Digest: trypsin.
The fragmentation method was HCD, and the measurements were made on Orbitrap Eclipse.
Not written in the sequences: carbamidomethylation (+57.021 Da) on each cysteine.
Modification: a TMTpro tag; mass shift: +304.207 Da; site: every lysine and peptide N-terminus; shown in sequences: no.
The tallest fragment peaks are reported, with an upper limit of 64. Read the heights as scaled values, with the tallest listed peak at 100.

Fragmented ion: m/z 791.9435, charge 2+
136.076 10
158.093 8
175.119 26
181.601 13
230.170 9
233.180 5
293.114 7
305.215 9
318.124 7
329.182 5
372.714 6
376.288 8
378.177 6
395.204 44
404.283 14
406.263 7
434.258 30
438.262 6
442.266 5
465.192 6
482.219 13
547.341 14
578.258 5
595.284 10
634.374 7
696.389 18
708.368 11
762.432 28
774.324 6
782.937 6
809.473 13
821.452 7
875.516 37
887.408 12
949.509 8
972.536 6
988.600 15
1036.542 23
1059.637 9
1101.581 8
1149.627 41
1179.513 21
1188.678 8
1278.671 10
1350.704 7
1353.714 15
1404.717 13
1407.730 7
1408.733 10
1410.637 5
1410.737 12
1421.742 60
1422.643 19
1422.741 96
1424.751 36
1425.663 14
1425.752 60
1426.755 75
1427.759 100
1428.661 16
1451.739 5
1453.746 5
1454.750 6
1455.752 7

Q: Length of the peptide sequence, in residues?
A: The peptide has 11 residues.

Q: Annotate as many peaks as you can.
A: 395.204 y3, 1149.627 y10, 875.516 b5, 434.258 b1, 762.432 b4, 175.119 y1, 1036.542 y9, 988.600 b6, 547.341 b2, 708.368 y6, 595.284 y5, 136.076 Y immonium, 1059.637 b7, 305.215 intact tag, 949.509 y8, 1188.678 b8, 158.093 y1-NH3, 821.452 y7, 634.374 b3, 406.263 a1, 378.177 y3-NH3, 782.937 parent-H2O++, 578.258 y5-NH3, 329.182 internal ISQ, 442.266 internal ISQL

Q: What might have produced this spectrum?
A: EISQLIAEGYR (prob. 99%)
Probably co-isolated: VYEIYEFCR, 2+, precursor 791.90. Ions: 482.219 y3, 696.389 b3, 774.324 y5, 809.473 b4, 887.408 y6, 972.536 b5, 1101.581 b6, 1179.513 y8